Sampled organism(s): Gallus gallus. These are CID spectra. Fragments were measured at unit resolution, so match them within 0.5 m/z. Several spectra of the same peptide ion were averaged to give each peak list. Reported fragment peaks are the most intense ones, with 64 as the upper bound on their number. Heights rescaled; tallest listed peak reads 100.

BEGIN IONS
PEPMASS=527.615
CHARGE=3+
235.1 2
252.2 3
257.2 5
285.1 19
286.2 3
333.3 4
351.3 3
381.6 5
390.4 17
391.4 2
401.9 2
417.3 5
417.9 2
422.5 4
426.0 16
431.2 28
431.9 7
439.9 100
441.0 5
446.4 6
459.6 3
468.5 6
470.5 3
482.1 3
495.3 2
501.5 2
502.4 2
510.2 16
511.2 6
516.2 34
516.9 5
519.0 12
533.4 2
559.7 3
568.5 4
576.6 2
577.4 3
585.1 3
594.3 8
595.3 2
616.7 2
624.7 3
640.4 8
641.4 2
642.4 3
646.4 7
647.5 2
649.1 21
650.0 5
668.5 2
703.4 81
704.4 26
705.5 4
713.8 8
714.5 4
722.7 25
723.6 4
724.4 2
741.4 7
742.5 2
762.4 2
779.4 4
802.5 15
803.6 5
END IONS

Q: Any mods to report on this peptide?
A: Modifications to report: none.

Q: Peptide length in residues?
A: Its length is 14 residues.

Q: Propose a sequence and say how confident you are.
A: HFKDNHVGLSLSAR
Confidence: 0.99

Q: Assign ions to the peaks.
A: 257.2 a2, 285.1 b2, 333.3 y3, 390.4 b6²⁺ or y11³⁺, 431.2 b7-NH3²⁺ or b7-H2O²⁺, 439.9 b7²⁺, 510.2 b4-H2O, 642.4 b5, 646.4 y6, 647.5 y6 13C, 649.1 y12²⁺, 703.4 y7, 704.4 y7 13C, 722.7 y13²⁺, 779.4 b6, 802.5 y8, 803.6 y8 13C

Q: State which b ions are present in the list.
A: b2, b5, b6 and b7.

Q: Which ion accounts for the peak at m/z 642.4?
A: At m/z 642.4: b5, corresponding to the first 5 residues (HFKDN), charge 1+.